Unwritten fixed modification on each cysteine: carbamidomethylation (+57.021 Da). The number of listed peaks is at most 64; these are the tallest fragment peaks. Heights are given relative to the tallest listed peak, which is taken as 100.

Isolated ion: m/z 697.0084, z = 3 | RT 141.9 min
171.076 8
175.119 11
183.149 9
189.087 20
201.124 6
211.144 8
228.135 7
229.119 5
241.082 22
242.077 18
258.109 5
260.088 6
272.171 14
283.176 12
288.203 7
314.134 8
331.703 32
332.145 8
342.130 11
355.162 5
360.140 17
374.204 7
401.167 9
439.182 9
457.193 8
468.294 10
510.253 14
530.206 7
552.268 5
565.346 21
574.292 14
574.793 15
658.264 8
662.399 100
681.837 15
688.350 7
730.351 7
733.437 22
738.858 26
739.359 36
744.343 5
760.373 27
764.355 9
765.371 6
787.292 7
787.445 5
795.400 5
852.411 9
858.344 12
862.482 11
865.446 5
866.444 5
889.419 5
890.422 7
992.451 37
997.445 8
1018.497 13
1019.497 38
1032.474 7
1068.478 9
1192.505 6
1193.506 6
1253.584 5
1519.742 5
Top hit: (ac)-TDTPLPSTDEQEAPPPVPR
Match probability: 99%
Lower-ranked matches: none
PTMs: acetylation on the N-terminus
Molecular formula: C90H141N23O34
Theoretical neutral mass: 2088.0011 Da
Precursor mass error: +1.1 ppm
Matched intensity: 52%
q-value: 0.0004
Precursor neutral mass: 2088.003 Da
Identified fragments:
m/z 171.076: int(ST-H2O)
m/z 175.119: y(1)
m/z 183.149: int(PL-CO)
m/z 189.087: int(ST)
m/z 211.144: int(PL)
m/z 241.082: b(2)-H2O
m/z 258.109: int(EQ)
m/z 272.171: y(2)
m/z 283.176: y(5)++
m/z 314.134: int(DTP)
m/z 331.703: y(6)++
m/z 332.145: a(3)
m/z 342.130: b(3)-H2O
m/z 360.140: b(3)
m/z 401.167: int(PSTD)
m/z 439.182: b(4)-H2O
m/z 457.193: b(4)
m/z 468.294: y(4)
m/z 530.206: int(PSTDE)
m/z 552.268: b(5)-H2O
m/z 565.346: y(5)
m/z 658.264: int(PSTDEQ)
m/z 662.399: y(6)
m/z 733.437: y(7)
m/z 760.373: y(14)++
m/z 862.482: y(8)
m/z 865.446: y(16)++
m/z 1519.742: y(14)

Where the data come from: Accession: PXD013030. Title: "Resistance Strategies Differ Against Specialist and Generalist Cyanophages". Peptides were produced with trypsin as the protease. Instrument = Q Exactive; fragmentation = HCD.